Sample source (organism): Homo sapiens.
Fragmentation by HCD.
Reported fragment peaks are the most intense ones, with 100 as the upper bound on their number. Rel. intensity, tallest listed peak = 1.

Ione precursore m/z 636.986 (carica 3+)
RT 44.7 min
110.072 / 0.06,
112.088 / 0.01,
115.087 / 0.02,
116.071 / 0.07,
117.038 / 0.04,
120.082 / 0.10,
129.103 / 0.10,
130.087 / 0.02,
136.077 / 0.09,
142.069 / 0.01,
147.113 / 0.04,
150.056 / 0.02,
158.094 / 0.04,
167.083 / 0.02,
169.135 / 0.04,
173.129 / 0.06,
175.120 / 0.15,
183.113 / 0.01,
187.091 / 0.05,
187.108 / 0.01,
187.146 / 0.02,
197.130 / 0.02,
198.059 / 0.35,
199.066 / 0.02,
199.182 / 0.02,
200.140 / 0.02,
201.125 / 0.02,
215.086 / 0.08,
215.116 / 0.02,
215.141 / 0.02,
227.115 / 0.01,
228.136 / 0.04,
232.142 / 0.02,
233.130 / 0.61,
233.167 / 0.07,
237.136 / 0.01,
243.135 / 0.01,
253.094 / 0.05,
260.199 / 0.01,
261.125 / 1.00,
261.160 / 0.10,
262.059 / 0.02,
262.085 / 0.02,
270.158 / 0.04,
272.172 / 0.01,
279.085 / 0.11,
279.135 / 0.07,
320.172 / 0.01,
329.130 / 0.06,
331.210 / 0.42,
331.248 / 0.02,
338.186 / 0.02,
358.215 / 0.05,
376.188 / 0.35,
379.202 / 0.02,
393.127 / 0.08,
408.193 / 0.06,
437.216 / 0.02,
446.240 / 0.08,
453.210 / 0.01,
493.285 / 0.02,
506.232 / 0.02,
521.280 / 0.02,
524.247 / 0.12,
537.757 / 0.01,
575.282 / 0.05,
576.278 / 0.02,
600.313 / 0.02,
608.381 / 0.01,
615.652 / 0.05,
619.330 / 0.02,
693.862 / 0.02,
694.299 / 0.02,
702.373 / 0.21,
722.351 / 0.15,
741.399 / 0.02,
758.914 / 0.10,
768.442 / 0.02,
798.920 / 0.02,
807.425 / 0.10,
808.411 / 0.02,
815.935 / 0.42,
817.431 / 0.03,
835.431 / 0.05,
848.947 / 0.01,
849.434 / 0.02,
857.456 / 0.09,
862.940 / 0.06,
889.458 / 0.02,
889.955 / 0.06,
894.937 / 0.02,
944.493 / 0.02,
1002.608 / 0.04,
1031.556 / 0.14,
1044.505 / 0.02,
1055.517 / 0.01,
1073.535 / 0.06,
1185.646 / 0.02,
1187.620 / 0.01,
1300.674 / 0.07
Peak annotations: 175.12 y1 +R | 232.14 y2 +G | 331.21 y3 +V | 446.24 y4 +D | 575.28 y5 +E | 722.35 y6 +F | 835.43 y7 +I | 1031.56 y9 +PV | 702.37 y12²⁺ +ESR | 758.91 y13²⁺ +L | 815.94 y14²⁺ +N | 889.46 y15²⁺ +M[Oxidation] | 279.09 b2 +MM[Oxidation] | 393.13 b3 +N | 537.76 b9²⁺ | 158.09 y1-NH3 | 215.12 y2-NH3 | 279.14 y5-H2O²⁺ | 817.43 y7-H2O | 693.86 y12-NH3²⁺ | 807.43 y14-NH3²⁺ | 857.46 y15-CH4SO²⁺ | 215.09 b2-CH4SO | 329.13 b3-CH4SO | 615.65 prec-CH4SO³⁺ | 112.09 immonium R-NH3 | 120.08 immonium F
Suggested sequence: MM[Oxidation]NLESRPVIFEDVGR (0.90); alternatively M[Oxidation]MNLESRPVIFEDVGR (0.10)
The peaks do not settle the modification site.
Modifications: oxidation on M2; Theoretical neutral mass: 1907.9234 Da; Share of listed intensity explained: 37%; Cleavages seen: 12 of 15; Protein: Mitochondrial-processing peptidase subunit alpha (PMPCA, Q10713); Protein's organism: Homo sapiens; Residues whose order the peaks leave open: E5-R7, P8-V9